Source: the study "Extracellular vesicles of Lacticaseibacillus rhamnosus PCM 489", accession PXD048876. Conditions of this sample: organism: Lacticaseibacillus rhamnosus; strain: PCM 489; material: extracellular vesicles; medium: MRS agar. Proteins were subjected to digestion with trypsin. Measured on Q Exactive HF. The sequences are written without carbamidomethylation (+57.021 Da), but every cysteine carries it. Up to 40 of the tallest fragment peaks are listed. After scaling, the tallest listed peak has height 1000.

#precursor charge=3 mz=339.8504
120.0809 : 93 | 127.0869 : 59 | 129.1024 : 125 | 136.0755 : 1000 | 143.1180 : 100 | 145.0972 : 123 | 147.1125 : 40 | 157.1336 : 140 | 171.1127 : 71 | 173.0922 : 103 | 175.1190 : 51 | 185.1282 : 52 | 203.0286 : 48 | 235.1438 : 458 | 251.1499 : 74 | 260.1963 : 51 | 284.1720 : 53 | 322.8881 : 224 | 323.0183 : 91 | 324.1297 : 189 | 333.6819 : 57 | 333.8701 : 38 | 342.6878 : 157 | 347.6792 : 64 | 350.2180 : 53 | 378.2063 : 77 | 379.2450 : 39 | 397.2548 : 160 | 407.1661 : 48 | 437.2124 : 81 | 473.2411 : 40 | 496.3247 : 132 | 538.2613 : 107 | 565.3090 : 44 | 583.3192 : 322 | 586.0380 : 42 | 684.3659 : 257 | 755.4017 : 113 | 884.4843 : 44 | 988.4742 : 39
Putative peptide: YVATGEHLK
Conf.: high, 99%
Alternative assignments: nothing close
PTMs: none
Elemental formula: C46H72N12O14
Calculated monoisotopic mass: 1016.5291 Da
Explained intensity: 72%
Cleavages seen: 6 of 8
Order taken from the database: Y1-V2, G5-E6
Fragment ions:
120.0809 : 93 <none> | 127.0869 : 59 <none> | 129.1024 : 125 <y1-H2O> | 136.0755 : 1000 <imm(Y)> | 143.1180 : 100 <int. VA-CO> | 145.0972 : 123 <int. AT-CO> | 147.1125 : 40 <y1> | 157.1336 : 140 <none> | 171.1127 : 71 <int. VA> | 173.0922 : 103 <int. AT> | 175.1190 : 51 <none> | 185.1282 : 52 <none> | 203.0286 : 48 <none> | 235.1438 : 458 <a2> | 251.1499 : 74 <int. HL> | 260.1963 : 51 <y2> | 284.1720 : 53 <none> | 322.8881 : 224 <none> | 323.0183 : 91 <none> | 324.1297 : 189 <int. GEH> | 333.6819 : 57 <y6-H2O^2> | 333.8701 : 38 <none> | 342.6878 : 157 <y6^2> | 347.6792 : 64 <none> | 350.2180 : 53 <none> | 378.2063 : 77 <y7^2> | 379.2450 : 39 <y3-H2O> | 397.2548 : 160 <y3> | 407.1661 : 48 <none> | 437.2124 : 81 <int. GEHL> | 473.2411 : 40 <none> | 496.3247 : 132 <none> | 538.2613 : 107 <none> | 565.3090 : 44 <y5-H2O> | 583.3192 : 322 <y5> | 586.0380 : 42 <none> | 684.3659 : 257 <y6> | 755.4017 : 113 <y7> | 884.4843 : 44 <none> | 988.4742 : 39 <none>